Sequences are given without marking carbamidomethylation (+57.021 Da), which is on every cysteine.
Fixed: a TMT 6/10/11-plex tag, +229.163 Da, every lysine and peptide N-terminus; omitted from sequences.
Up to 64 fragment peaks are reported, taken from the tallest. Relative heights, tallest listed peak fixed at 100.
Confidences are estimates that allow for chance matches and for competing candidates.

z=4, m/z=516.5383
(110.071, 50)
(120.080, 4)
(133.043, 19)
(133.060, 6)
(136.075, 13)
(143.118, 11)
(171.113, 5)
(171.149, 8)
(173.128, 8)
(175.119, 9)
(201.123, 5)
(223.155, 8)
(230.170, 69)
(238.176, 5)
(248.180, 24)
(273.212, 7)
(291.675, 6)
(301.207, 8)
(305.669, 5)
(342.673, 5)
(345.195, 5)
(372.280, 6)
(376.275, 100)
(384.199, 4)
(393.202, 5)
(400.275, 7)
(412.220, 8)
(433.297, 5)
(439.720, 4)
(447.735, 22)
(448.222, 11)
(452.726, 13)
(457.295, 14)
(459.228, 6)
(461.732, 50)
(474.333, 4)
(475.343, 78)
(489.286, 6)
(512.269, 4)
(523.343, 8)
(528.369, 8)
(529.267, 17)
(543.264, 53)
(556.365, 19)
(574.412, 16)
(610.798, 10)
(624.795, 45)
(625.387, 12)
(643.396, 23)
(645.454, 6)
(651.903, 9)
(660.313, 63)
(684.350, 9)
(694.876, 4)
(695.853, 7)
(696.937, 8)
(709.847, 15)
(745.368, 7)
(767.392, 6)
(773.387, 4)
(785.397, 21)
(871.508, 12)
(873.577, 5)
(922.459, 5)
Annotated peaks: H immonium (110.071), Y immonium (136.075), internal AV-CO (143.118), internal AV (171.113), intact tag (230.170), y2^2+ (238.176), b1 (345.195), y1 (376.275), b6-H2O^2+ (452.726), b6^2+ (461.732), y2 (475.343), b7^2+ (543.264), y3 (574.412), b8^2+ (624.795), y4 (645.454), b9^2+ (660.313), b4 (684.350), b10^2+ (709.847), b11^2+ (745.368), b5-H2O (767.392), b5 (785.397), b6 (922.459)
Likeliest peptide: DNPQTHYYAVAVVK
Confidence: 0.99
Close rivals: none found
Elemental formula: C89[13C]8H149N21[15N]2O26
Backbone bonds with an ion: 11 of 13
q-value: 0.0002
Protein: Serotransferrin (TF, Q29443)
Neutral mass: 2062.124 Da
Residues whose order the peaks leave open: N2-Q4

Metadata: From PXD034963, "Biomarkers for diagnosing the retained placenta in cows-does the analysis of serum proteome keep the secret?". The sample analysed here came from Bos taurus. The sample: material: serum; time: 12-24 h after calving; mixed groups: retained placenta and physiologic puerperium samples plus pooled internal standard. The sample was digested using trypsin. The spectra were recorded on Q Exactive.